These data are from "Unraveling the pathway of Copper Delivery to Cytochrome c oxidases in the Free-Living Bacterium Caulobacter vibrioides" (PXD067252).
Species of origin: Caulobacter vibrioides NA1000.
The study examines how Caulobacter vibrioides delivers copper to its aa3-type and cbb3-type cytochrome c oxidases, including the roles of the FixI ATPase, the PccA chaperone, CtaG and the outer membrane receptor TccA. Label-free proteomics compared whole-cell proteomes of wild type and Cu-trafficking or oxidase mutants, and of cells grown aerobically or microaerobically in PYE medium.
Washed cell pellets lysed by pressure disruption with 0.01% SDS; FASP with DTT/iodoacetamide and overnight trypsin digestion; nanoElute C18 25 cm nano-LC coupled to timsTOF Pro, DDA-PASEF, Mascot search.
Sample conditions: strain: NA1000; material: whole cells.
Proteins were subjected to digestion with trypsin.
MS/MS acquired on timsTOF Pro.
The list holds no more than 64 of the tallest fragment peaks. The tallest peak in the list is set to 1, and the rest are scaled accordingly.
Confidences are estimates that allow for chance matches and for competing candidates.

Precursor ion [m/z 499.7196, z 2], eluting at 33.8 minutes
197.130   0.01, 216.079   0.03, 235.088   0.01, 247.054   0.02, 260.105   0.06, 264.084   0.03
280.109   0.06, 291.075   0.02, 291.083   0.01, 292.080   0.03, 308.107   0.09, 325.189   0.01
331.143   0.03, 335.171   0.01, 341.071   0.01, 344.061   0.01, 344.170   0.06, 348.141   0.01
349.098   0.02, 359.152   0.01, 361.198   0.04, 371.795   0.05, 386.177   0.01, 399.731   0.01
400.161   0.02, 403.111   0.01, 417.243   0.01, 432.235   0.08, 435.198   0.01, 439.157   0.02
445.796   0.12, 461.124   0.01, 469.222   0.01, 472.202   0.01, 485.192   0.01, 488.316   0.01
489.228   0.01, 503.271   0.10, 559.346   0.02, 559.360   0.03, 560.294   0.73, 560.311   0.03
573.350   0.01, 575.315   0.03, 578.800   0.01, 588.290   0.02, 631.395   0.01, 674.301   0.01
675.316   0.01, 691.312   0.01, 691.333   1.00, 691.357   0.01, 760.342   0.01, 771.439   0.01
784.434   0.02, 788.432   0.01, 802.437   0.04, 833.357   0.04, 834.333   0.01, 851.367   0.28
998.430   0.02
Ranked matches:
* FC[Carbamidomethyl]MGAAWR [very strong]
PTMs: carbamidomethylation on C2
Theoretical neutral mass: 997.4262 Da
Error: -1.6 ppm
Bond coverage: 6 of 7
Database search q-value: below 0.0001
Protein match: Biotin synthase (bioB, B8H640)
Marked peaks:
mz,ion
361.20,y2
432.24,y3
503.27,y4
560.29,y5
691.33,y6
851.37,y7
308.11,b2
344.17,y2-NH3
674.30,y6-NH3
834.33,y7-NH3
280.11,a2
998.43,precursor
260.11,int(MGA)
264.08,int(C[Carbamidomethyl]M-CO)
292.08,int(C[Carbamidomethyl]M)
331.14,int(MGAA)
349.10,int(C[Carbamidomethyl]MG)